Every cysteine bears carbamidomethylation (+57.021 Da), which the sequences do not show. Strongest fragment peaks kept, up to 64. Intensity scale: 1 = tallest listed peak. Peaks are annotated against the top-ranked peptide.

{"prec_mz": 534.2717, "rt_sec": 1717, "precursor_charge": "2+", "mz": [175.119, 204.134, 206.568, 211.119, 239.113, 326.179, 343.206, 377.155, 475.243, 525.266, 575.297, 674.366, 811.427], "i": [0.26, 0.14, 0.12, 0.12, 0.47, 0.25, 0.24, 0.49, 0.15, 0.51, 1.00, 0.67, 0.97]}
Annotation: y1 = 175.119, y3 = 343.206, y5 = 575.297, y6 = 674.366, y7 = 811.427, y3-NH3 = 326.179, b2-H2O = 239.113, b3-NH3 = 377.155, b4-H2O = 475.243, prec-H2O++ = 525.266
Leading candidate: QQHVTMPAR
Probability correct: 0.99
Modifications: none | Formula: C44H74N16O13S | Calculated monoisotopic mass: 1066.5342 Da | Explained intensity: 93% | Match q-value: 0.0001 | Source protein: Glutamine synthetase (glnA, Q9HU65) | Protein positions: 28-36 | Species: Pseudomonas aeruginosa | Measured neutral mass: 1066.529 Da

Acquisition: Source species: Pseudomonas aeruginosa PAO1. Experimental condition: material: cells; medium: M9 minimal medium; time: 16 h (mid-log phase). The proteins had been digested by trypsin. The instrument was Q Exactive.